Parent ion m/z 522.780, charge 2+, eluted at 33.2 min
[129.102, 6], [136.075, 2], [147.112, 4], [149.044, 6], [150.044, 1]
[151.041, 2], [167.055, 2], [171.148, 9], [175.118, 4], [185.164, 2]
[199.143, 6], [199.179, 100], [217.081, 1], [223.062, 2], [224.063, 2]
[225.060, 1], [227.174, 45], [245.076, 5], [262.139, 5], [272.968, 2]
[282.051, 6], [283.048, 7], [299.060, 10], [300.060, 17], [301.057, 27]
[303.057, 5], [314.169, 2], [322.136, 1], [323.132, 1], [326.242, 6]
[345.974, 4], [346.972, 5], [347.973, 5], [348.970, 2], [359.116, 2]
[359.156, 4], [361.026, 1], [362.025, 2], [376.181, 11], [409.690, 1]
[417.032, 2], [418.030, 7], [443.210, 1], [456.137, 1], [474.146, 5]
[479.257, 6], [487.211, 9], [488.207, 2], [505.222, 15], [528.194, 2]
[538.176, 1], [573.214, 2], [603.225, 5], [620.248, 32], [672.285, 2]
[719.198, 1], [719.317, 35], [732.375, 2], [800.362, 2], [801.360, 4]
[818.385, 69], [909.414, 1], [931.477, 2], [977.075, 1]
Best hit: LIVVDENDK
Reliability: confident
PTMs: none
Calculated mass: 1043.5499 Da
Backbone bonds with an ion: 7 of 8
Protein match: Isopentenyl-diphosphate delta-isomerase 2 (IDI2, Q9BXS1)
Species: Homo sapiens
Precursor neutral mass: 1043.545 Da
Order taken from the database: none
Identified fragments:
- 147.112: y(1) +K
- 262.139: y(2) +D
- 376.181: y(3) +N
- 505.222: y(4) +E
- 620.248: y(5) +D
- 719.317: y(6) +V
- 818.385: y(7) +V
- 227.174: b(2) +LI
- 326.242: b(3) +V
- 129.102: y(1)-H2O
- 359.156: y(3)-NH3
- 487.211: y(4)-H2O
- 603.225: y(5)-NH3
- 801.360: y(7)-NH3
- 199.179: a(2)
- 171.148: int. VV-CO
- 199.143: int. VV
- 217.081: int. DE-CO
- 245.076: int. DE
- 314.169: int. VVD
- 359.116: int. DEN
- 443.210: int. VVDE
- 474.146: int. DEND

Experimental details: Source species: Homo sapiens. Fragmentation method: HCD.